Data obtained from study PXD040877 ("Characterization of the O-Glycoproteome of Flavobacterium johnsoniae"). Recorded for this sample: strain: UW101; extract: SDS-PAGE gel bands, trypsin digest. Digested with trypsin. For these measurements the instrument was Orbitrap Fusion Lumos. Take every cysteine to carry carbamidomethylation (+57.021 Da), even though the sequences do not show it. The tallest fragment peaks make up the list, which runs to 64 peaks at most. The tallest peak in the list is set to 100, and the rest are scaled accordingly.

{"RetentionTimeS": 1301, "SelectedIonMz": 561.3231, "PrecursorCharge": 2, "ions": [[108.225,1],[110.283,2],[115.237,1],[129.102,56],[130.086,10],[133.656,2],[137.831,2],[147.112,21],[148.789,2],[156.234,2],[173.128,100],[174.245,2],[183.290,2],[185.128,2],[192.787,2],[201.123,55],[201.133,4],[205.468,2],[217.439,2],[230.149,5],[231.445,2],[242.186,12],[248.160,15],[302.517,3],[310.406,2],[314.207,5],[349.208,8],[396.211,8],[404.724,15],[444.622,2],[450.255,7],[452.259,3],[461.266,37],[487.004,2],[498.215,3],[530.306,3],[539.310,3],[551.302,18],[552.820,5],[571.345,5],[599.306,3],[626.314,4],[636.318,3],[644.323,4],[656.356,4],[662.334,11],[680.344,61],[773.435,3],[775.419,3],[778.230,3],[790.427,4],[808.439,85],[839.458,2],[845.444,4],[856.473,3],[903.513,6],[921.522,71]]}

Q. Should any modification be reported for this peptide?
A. No, there is none to report.

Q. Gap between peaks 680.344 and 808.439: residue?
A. The gap amounts to 128.095; the matching residue is lysine (K) at residue mass 128.095.

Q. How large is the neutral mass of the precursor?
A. 1120.632 Da, from (m/z − 1.00728) × 2.

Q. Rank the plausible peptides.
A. SIIKETTTTK
Match probability: 99%

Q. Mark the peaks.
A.
* 173.128 = a2
* 808.439 = y7
* 921.522 = y8
* 680.344 = y6
* 129.102 = y1-H2O
* 201.123 = b2
* 461.266 = y8²⁺
* 147.112 = y1
* 551.302 = y5
* 404.724 = y7²⁺
* 248.160 = y2
* 242.186 = int(IK)
* 662.334 = y6-H2O
* 130.086 = y1-NH3
* 349.208 = y3
* 396.211 = y7-NH3²⁺
* 450.255 = y4
* 903.513 = y8-H2O
* 571.345 = b5
* 230.149 = y2-H2O
* 314.207 = b3
* 790.427 = y7-H2O
* 773.435 = b7
* 856.473 = b8-H2O
* 452.259 = y8-H2O²⁺

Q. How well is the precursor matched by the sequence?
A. Theoretical m/z 561.3243; mass error -2.1 ppm.